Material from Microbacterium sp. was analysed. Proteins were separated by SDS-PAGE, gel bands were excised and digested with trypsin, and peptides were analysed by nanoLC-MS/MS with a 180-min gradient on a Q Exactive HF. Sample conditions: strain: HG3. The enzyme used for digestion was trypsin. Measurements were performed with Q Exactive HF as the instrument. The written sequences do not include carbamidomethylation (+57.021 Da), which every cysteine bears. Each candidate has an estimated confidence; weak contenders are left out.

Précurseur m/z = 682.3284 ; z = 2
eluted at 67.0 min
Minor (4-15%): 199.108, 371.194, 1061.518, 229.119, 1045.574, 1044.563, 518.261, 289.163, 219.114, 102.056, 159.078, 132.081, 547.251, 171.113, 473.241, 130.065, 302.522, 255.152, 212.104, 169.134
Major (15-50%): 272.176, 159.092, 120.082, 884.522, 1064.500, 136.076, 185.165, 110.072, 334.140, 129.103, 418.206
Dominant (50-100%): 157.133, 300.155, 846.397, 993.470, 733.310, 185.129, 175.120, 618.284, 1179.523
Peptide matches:
  ALDAFLDAEEGGR, confident, 99%
Elemental formula: C58H90N16O22 | Theoretical neutral mass: 1362.6416 Da | Precursor mass error: +0.5 ppm | Matched intensity: 70% | Bond coverage: 10 of 12
Assigned peaks: 102.056 is Imm-E | 120.082 is Imm-F | 157.133 is a2 | 175.120 is y1 | 185.129 is b2 | 219.114 is AF internal | 229.119 is LD internal | 289.163 is y3 | 300.155 is b3 | 334.140 is DAF internal | 371.194 is b4 | 418.206 is y4 | 518.261 is b5 | 547.251 is y5 | 618.284 is y6 | 733.310 is y7 | 846.397 is y8 | 993.470 is y9 | 1064.500 is y10 | 1179.523 is y11